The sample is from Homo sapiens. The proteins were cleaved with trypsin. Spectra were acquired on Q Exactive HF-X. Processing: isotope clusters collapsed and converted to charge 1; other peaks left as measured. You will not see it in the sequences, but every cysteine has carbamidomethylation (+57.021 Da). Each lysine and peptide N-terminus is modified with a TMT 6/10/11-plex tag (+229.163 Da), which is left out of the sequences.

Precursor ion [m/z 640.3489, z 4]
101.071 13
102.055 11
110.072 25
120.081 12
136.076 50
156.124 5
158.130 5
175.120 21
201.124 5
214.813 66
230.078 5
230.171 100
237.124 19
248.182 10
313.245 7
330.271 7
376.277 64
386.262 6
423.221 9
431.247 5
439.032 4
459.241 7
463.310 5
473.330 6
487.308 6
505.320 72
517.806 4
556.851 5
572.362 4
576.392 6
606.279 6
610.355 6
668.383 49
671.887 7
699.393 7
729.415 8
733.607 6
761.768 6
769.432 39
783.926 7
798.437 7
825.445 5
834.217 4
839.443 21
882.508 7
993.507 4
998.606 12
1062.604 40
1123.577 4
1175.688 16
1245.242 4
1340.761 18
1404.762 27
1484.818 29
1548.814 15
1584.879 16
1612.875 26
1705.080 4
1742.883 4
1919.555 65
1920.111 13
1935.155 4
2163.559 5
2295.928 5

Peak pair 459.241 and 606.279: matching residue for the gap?
A residue mass of 147.035, that of methionine (M) with oxidation, matches the observed gap of 147.038.

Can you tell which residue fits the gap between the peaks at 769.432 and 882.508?
The two peaks differ by 113.076; this matches leucine or isoleucine (L/I), residue mass 113.084.

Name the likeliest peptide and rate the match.
DNM[Oxidation]VKLNDGSQITYEK (0.99)

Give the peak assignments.
376.277 (y1), 505.320 (y2), 668.383 (y3), 769.432 (y4), 882.508 (y5), 459.241 (b2), 606.279 (b3), 1062.604 (b5), 1175.688 (b6), 1404.762 (b8), 1548.814 (b10), 487.308 (y2-H2O), 998.606 (b5-CH4SO), 1340.761 (b8-CH4SO), 1484.818 (b10-CH4SO), 1612.875 (b11-CH4SO), 431.247 (a2), 101.071 (immonium Q), 102.055 (immonium E), 136.076 (immonium Y), 230.171 (intact tag)

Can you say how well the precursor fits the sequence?
The calculated m/z equals 640.3489; accordingly, the error equals -0.1 ppm.

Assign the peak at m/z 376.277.
The annotation at m/z 376.277 is y1, which stands for the last residue (K), charge 1+.

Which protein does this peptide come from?
Apoptosis-inducing factor 1, mitochondrial (AIFM1, O95831), residues 240 to 255.